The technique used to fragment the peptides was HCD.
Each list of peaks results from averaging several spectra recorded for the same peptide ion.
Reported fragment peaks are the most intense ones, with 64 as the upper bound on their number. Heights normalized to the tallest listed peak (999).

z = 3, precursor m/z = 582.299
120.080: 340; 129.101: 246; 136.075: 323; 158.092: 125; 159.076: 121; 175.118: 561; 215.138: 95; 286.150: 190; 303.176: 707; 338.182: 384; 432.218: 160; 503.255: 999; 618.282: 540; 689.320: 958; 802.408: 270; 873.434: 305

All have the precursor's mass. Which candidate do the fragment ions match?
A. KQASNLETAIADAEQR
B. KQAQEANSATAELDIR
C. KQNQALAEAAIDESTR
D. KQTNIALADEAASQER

It is A, KQASNLETAIADAEQR.

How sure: 99%
Matched peaks: 175.118 [y1], 303.176 [y2], 432.218 [y3], 503.255 [y4], 618.282 [y5], 689.320 [y6], 802.408 [y7], 873.434 [y8], 158.092 [y1-NH3], 286.150 [y2-NH3], 120.080 [b2-H2O^2], 159.076 [AS internal]